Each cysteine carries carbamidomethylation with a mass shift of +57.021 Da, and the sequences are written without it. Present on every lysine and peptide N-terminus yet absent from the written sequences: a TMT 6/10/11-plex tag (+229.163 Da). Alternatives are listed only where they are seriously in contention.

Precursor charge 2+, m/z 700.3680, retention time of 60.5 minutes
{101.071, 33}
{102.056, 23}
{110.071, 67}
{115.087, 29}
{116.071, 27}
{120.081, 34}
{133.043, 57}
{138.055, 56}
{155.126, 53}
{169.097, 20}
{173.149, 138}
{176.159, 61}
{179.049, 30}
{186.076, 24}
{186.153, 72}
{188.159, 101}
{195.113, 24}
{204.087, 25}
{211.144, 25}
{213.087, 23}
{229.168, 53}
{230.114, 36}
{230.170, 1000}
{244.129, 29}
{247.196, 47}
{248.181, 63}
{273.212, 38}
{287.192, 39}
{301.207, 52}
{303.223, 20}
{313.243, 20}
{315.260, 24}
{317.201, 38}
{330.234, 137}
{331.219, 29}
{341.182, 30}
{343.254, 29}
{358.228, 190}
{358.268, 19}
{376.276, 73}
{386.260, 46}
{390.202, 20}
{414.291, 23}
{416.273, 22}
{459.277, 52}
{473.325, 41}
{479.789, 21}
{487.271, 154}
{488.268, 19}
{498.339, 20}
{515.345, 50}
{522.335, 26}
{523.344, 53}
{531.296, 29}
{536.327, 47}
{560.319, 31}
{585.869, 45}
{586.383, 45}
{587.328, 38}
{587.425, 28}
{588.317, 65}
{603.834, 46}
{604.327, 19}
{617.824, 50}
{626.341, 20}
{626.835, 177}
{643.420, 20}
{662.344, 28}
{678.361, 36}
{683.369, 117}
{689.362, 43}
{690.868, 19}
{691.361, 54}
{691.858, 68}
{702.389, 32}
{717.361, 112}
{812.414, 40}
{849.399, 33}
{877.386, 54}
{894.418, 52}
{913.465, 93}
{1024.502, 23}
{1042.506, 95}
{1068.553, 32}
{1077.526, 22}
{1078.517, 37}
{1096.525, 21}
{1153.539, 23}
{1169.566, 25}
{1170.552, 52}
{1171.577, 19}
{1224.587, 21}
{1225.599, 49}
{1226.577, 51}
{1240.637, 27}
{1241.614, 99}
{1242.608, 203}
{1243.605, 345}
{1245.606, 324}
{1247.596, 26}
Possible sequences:
  QETECKF (0.99)
Modified residues: only the fixed ones
Elemental formula: C55[13C]8H100N12[15N]2O19S
Calculated monoisotopic mass: 1398.7219 Da
Mass error: -0.3 ppm
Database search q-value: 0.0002
Observed mass: 1398.721 Da
Peptide ends: one end was not made by the enzyme
Stretches of unproven order: none
Marked peaks:
imm Q: 101.07
imm E: 102.06
imm F: 120.08
imm C(cam): 133.04
intact tag: 230.17
a1: 330.23
b1: 358.23
a2: 459.28
b2: 487.27
y2: 523.34
a3: 560.32
b3: 588.32
b6++: 617.82
y3: 683.37
a4: 689.36
parent-H2O++: 691.36
parent-NH3++: 691.86
b4: 717.36
y4: 812.41
a5: 849.40
b5: 877.39
y5: 913.47
y6-H2O: 1024.50
y6: 1042.51

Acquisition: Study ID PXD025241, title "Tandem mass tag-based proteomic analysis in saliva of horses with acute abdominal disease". The specimen is from Equus caballus. Sample conditions: material: saliva; mixed conditions: acute abdominal disease and healthy horses with pooled internal standard. Cleavage enzyme: trypsin. Tandem mass spectra were obtained on Q Exactive Plus.